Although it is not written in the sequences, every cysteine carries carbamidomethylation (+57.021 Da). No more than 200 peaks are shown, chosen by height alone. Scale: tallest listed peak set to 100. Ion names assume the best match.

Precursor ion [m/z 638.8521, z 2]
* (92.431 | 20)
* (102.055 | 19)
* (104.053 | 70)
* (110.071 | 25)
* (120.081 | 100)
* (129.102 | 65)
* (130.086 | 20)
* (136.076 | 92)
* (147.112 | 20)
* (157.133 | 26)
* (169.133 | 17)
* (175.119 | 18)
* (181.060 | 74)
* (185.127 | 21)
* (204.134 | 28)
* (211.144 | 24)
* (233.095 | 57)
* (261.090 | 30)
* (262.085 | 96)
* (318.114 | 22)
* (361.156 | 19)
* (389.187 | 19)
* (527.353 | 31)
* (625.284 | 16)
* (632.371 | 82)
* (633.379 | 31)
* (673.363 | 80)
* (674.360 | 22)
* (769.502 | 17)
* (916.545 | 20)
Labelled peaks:
mz,ion
102.06,immonium E
104.05,immonium M
120.08,immonium F
129.10,y1-H2O
130.09,y1-NH3
147.11,y1
204.13,y2
262.09,b2
361.16,b3
527.35,y5
916.55,y8
Potential peptides: {"NM[Oxidation]VFELPIIGK": "99%"}
Modifications: oxidation on M2
Chemical formula: C59H97N13O16S
Error: -0.0 ppm
Matched intensity: 41%
Stretches of unproven order: N1-M2, F4-L6, P7-I9

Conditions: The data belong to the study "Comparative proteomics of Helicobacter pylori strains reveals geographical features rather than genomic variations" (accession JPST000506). Digestion protease: trypsin.